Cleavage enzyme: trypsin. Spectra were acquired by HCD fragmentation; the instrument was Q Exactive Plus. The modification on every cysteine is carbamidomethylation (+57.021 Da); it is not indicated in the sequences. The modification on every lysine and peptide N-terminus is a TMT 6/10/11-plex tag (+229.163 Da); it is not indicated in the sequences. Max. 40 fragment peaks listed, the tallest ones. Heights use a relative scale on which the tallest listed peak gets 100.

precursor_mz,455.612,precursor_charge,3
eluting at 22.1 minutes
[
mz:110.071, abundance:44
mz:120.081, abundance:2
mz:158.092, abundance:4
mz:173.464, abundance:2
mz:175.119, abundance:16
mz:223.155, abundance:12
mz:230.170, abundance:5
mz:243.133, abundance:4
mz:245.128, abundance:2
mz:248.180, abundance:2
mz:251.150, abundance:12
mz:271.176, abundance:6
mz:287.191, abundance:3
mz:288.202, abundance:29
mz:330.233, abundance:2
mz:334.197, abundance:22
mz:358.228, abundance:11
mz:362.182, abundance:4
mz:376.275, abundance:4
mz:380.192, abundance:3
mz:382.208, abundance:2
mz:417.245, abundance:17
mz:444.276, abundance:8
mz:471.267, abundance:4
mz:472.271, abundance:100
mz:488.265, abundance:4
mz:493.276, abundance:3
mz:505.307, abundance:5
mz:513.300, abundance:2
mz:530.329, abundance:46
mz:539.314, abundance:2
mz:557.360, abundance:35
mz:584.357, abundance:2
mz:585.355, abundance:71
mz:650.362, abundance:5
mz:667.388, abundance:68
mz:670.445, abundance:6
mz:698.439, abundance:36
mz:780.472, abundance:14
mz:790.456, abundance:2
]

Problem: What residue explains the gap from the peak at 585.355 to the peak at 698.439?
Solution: The residue matching the gap of 113.084 is leucine or isoleucine (L/I), residue mass 113.084.

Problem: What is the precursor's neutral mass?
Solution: 1363.814 Da, obtained as 3 × (m/z − 1.00728).

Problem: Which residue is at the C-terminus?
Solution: Arginine, written R.

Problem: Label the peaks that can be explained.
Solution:
ion	m/z
y1+	175.119
y2+	288.202
y3+	417.245
y4+	530.329
y5+	667.388
y5++	334.197
y6+	780.472
b1+	287.191
b2+	358.228
b3+	472.271
b4+	585.355
b5+	698.439
b8++	539.314
y1-NH3+	158.092
y2-NH3+	271.176
y4-NH3+	513.300
y5-NH3+	650.362
a2+	330.233
a3+	444.276
a4+	557.360
a5+	670.445
internal LH-CO	223.155
internal IE	243.133
internal LH	251.150
internal HIE-H2O	362.182
internal HIE	380.192
internal LHIE	493.276
H immonium	110.071
tag ion	230.170

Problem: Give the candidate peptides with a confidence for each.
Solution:
- GANILHIELR (confident)

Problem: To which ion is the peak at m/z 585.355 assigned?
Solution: The peak at m/z 585.355 is assigned to b4+, which represents the first 4 residues (GANI), charge 1+.

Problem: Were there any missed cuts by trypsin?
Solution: Missed sites: 0.

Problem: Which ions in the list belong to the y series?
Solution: y1, y2, y3, y4, y5 and y6.